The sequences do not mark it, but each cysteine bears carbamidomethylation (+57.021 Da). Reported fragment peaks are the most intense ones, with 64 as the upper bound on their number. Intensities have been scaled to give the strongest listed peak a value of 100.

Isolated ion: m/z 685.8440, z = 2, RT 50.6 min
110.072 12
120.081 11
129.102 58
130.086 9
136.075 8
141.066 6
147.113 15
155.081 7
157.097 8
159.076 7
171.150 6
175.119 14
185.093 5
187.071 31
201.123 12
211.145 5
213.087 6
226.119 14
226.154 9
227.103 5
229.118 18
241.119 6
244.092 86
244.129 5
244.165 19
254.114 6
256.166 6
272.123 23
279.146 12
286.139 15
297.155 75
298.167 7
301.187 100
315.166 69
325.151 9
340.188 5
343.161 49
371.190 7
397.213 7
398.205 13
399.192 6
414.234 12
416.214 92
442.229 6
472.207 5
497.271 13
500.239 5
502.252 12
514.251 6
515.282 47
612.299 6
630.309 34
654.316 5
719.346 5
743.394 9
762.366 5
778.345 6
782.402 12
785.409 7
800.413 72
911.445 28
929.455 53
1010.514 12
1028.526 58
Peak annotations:
147.113: y1
244.165: y2
301.187: y3
416.214: y4
515.282: y5
630.309: y6
743.394: y7
800.413: y8
929.455: y9
1028.526: y10
187.071: b2
244.092: b3
343.161: b4
442.229: b5
129.102: y1-H2O
130.086: y1-NH3
226.154: y2-H2O
398.205: y4-H2O
399.192: y4-NH3
612.299: y6-H2O
782.402: y8-H2O
911.445: y9-H2O
1010.514: y10-H2O
325.151: b4-H2O
159.076: a2
315.166: a4
414.234: a5
155.081: internal GP
157.097: internal GV
201.123: internal VE-CO
229.118: internal VE
256.166: internal GVV
272.123: internal DGV
286.139: internal VEG
371.190: internal DGVV
First choice: ADGVVEGIDVN[Deamidated]GPK
Confidence in the match: very strong, 99%
Mods: deamidation on N11; Theoretical neutral mass: 1369.6725 Da; Intensity explained: 78%; Backbone bonds with an ion: 12 of 13; Protein match: UBX domain-containing protein 7 (UBXN7, O94888); Location: 399-412; Organism: Homo sapiens

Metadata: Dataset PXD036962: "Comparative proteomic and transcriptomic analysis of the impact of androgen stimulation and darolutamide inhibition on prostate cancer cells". Source organism: Homo sapiens. Conditions of this sample: strain: VCaP; material: prostate cancer cell line. Digestion protease: trypsin. The fragmentation method was HCD, and the measurements were made on Q Exactive Plus.